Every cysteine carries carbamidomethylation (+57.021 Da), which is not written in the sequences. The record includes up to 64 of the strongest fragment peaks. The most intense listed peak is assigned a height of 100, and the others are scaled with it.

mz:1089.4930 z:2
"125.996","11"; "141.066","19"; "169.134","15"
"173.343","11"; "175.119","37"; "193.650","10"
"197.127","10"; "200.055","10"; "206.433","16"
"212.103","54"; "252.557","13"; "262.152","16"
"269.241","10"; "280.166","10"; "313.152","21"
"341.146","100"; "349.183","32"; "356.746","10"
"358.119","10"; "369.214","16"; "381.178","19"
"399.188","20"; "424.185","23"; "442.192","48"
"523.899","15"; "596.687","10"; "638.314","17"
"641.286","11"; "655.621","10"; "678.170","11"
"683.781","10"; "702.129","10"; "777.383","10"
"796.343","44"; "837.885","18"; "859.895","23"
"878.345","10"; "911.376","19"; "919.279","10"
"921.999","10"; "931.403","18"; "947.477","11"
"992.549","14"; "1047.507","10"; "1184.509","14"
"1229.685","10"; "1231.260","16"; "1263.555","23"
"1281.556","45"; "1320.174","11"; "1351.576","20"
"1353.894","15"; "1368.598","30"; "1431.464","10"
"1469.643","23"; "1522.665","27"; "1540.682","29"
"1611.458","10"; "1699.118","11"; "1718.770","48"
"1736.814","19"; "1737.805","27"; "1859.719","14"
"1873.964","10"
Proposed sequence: (+43.01)-PAETPVATSPTATDSTSGDSSR
Conf.: firm, 99%
Share of listed intensity explained: 67%
Bonds covered: 14 of 21
From protein: UV excision repair protein RAD23 homolog B (RAD23B, P54727)
Observed mass: 2176.971 Da
Peaks accounted for: {"141.066": "b1", "169.134": "int. PV-CO", "175.119": "y1", "197.127": "int. PV", "212.103": "b2", "262.152": "y2", "313.152": "a3", "341.146": "b3", "349.183": "y3", "369.214": "int. TPVA", "399.188": "int. AETP", "424.185": "b4-H2O", "442.192": "b4", "638.314": "b6", "641.286": "y13++", "796.343": "y8", "859.895": "y18-H2O++", "911.376": "y9", "1184.509": "y12", "1263.555": "y13-H2O", "1281.556": "y13", "1351.576": "y14-NH3", "1368.598": "y14", "1469.643": "y15", "1522.665": "y16-H2O", "1540.682": "y16", "1718.770": "y18-H2O", "1736.814": "y18", "1737.805": "y18 iso1"}

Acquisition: The sample under study is from Homo sapiens. The sample: clinical group: histologically normal; time: adult; material: CD4+ T cells; extract: basic reversed-phase peptide fractionation; method: basic reversed-phase fractionation, LTQ Orbitrap Elite; fraction: 10. Peptides were produced with trypsin as the protease. Dissociation method: HCD.